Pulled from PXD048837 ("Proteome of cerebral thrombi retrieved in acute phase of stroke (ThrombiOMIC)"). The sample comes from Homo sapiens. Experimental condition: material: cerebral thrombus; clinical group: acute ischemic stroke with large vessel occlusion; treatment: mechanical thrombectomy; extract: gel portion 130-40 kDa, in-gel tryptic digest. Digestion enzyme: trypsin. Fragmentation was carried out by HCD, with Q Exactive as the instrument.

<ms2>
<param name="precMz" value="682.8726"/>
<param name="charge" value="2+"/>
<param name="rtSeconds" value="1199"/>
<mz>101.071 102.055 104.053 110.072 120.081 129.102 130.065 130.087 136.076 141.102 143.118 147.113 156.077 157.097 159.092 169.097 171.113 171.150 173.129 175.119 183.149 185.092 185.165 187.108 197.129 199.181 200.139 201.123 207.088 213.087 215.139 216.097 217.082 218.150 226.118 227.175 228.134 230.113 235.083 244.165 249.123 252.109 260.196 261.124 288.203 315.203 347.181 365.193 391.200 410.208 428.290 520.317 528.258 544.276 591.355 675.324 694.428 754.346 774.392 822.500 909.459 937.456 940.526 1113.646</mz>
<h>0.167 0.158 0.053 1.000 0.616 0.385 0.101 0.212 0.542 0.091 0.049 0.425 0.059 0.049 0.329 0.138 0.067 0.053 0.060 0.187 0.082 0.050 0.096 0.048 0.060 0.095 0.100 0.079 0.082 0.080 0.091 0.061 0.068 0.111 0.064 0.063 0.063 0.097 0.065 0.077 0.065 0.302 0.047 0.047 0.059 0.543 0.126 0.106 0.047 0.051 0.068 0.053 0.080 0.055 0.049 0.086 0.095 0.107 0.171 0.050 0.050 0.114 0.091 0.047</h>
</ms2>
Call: HNLYFVYLPAK
How sure: very high, 99%
Also possible: none in contention
PTMs: none | Formula: C68H97N15O15 | Calculated monoisotopic mass: 1363.7289 Da | Share of listed intensity explained: 65% | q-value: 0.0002 | Organism: Homo sapiens | Residues whose order the peaks leave open: H1-N2
Peak assignments:
110.072,immonium H
120.081,immonium F
129.102,y1-H2O
130.087,y1-NH3
136.076,immonium Y
141.102,int PA-CO
147.113,y1
169.097,int PA
200.139,y2-H2O
201.123,y2-NH3
218.150,y2
228.134,int NL
235.083,b2-NH3
252.109,b2
315.203,y3
347.181,b3-H2O
365.193,b3
391.200,int NLY
410.208,int YFV
428.290,y4
528.258,b4
591.355,y5
675.324,b5
774.392,b6
909.459,a7
937.456,b7
1113.646,y9